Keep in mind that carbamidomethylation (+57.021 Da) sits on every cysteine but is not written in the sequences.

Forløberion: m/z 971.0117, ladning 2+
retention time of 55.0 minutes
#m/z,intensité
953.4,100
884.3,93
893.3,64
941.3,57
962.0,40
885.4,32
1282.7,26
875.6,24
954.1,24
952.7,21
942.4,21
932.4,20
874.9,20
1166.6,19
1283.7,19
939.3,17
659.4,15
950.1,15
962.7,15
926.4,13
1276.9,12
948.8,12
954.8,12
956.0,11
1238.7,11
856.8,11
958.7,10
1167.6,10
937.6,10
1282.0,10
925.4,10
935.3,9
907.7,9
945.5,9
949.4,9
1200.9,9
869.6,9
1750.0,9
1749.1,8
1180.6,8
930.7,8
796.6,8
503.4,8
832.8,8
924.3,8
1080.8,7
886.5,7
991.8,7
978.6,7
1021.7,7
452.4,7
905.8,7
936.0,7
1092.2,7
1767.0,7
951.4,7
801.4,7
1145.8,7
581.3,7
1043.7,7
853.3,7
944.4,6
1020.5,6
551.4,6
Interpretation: unidentified
Measured neutral mass: 1940.009 Da

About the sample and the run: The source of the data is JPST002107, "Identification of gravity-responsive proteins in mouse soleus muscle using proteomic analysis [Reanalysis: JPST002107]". The sample derives from Mus musculus. The digest was prepared with trypsin. Instrument: LTQ Orbitrap Elite; fragmentation: CID. Fragment m/z values are accurate only to about 0.5.